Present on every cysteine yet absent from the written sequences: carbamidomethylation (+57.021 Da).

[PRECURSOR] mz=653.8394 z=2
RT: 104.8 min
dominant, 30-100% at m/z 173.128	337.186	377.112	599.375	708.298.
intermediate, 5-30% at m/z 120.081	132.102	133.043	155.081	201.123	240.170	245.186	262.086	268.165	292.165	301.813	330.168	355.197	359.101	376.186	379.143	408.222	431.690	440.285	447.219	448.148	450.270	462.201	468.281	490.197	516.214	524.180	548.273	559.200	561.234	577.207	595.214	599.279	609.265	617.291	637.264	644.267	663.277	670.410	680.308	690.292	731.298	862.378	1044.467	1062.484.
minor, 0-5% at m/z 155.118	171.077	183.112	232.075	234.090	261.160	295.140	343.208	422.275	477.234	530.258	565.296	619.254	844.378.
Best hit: CTDIFAPGLSIL
Estimated probability: 99%
Next best: -
Elemental formula: C59H95N13O18S | Precursor error: +0.3 ppm | Matched intensity: 52% | From protein: Uncharacterized protein (SMACR_01351, A0A8S8ZR45) | Protein's organism: Sordaria macrospora
Peak labels: 132.102 y1, 245.186 y2, 599.375 y6, 670.410 y7, 262.086 b2, 377.112 b3, 490.197 b4, 637.264 b5, 708.298 b6, 862.378 b8, 1062.484 b10, 359.101 b3-H2O, 619.254 b5-H2O, 690.292 b6-H2O, 844.378 b8-H2O, 1044.467 b10-H2O, 133.043 a1, 234.090 a2, 462.201 a4, 609.265 a5, 680.308 a6, 268.165 internal-PGL, 330.168 internal-TDI, 355.197 internal-PGLS, 376.186 internal-DIF, 468.281 internal-PGLSI, 477.234 internal-TDIF, 120.081 F immonium

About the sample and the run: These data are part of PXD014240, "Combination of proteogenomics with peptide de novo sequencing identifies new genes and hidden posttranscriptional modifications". Origin (species): Sordaria macrospora. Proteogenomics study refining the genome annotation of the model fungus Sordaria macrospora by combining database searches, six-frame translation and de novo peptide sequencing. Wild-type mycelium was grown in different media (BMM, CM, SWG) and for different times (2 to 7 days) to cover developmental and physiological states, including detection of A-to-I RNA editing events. Recorded for this sample: strain: R19027 (wild type); genotype: wild type; genome: PRJNA391581; material: mycelium; time: 7 days; medium: BMM liquid medium; method: trypsin digestion, pH 8. The peptides result from digestion with trypsin.